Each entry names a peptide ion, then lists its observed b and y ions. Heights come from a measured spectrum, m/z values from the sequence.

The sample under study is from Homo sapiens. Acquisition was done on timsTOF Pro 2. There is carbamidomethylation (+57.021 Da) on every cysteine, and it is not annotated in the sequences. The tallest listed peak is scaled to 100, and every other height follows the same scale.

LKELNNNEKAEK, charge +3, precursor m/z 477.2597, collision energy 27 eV
1. (347.193 32) "y3"
2. (371.229 77) "b3"
3. (475.287 89) "y4"
4. (594.796 84) "y10++"
5. (598.356 12) "b5"
6. (604.330 33) "y5"
7. (658.844 89) "y11++"
8. (712.399 71) "b6"
9. (826.442 95) "b7"
10. (832.416 100) "y7"
11. (946.459 72) "y8"

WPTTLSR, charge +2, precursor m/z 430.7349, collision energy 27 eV
1. (262.151 34) "y2"
2. (375.235 18) "y3"
3. (476.283 28) "y4"
4. (577.330 36) "y5"
5. (674.383 100) "y6"

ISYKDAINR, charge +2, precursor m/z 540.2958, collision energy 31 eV
1. (289.162 22) "y2"
2. (402.246 27) "y3"
3. (473.283 11) "y4"
4. (588.310 100) "y5"
5. (607.309 12) "b5"
6. (716.405 49) "y6"
7. (879.468 32) "y7"
8. (966.500 63) "y8"

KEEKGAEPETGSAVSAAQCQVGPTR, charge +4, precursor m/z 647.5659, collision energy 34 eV
1. (329.188 33) "y6++"
2. (373.219 6) "y3"
3. (387.187 30) "b3"
4. (409.203 54) "y7++"
5. (430.241 62) "y4"
6. (499.743 6) "b9++"
7. (515.282 12) "b4"
8. (529.309 100) "y5"
9. (550.267 41) "b10++"
10. (578.778 35) "b11++"
11. (622.294 38) "b12++"
12. (643.341 27) "b6"
13. (657.368 26) "y6"
14. (657.812 40) "b13++"
15. (707.346 31) "b14++"
16. (772.384 43) "b7"
17. (786.381 24) "b16++"
18. (817.398 31) "y7"
19. (821.900 89) "b17++"
20. (885.929 56) "b18++"
21. (945.457 29) "y8"
22. (998.479 20) "b9"
23. (1016.494 30) "y9"
24. (1099.527 9) "b10"
25. (1174.563 9) "y11"
26. (1243.580 40) "b12"
27. (1273.632 5) "y12"
28. (1344.669 20) "y13"
29. (1571.755 33) "b16"

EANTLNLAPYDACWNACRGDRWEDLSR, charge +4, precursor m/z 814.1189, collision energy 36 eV
1. (315.130 26) "b3"
2. (375.235 76) "y3"
3. (416.178 27) "b4"
4. (481.246 58) "y7++"
5. (529.262 55) "b5"
6. (567.270 100) "y9++"
7. (643.305 36) "b6"
8. (725.336 54) "y11++"
9. (756.389 39) "b7"
10. (805.384 35) "y6"
11. (827.426 34) "b8"
12. (990.931 89) "y15++"
13. (1026.450 91) "y16++"
14. (1214.021 59) "y19++"

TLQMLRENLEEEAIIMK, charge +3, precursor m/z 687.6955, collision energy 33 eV
1. (215.139 49) "b2"
2. (278.153 49) "y2"
3. (343.198 38) "b3"
4. (391.237 72) "y3"
5. (493.758 45) "b8++"
6. (504.321 80) "y4"
7. (575.359 63) "y5"
8. (587.322 49) "b5"
9. (614.821 64) "b10++"
10. (704.401 28) "y6"
11. (737.882 21) "y12++"
12. (743.423 33) "b6"
13. (794.424 58) "y13++"
14. (833.444 48) "y7"
15. (859.944 61) "y14++"
16. (923.974 100) "y15++"
17. (962.486 49) "y8"
18. (980.516 38) "y16++"
19. (986.509 34) "b8"
20. (1099.593 26) "b9"
21. (1189.613 12) "y10"

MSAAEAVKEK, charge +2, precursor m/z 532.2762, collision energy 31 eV
1. (290.117 63) "b3"
2. (404.250 51) "y3"
3. (490.197 52) "b5"
4. (503.319 97) "y4"
5. (574.356 35) "y5"
6. (703.398 42) "y6"
7. (774.436 77) "y7"
8. (845.473 100) "y8"
9. (932.505 52) "y9"

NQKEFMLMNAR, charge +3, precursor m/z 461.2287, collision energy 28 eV
1. (246.156 13) "y2"
2. (360.199 27) "y3"
3. (491.239 100) "y4"
4. (500.246 19) "b4"
5. (570.289 17) "y9++"
6. (604.324 28) "y5"
7. (634.318 16) "y10++"
8. (647.315 26) "b5"
9. (735.364 30) "y6"
10. (778.355 16) "b6"
11. (882.432 16) "y7"
12. (1139.570 8) "y9"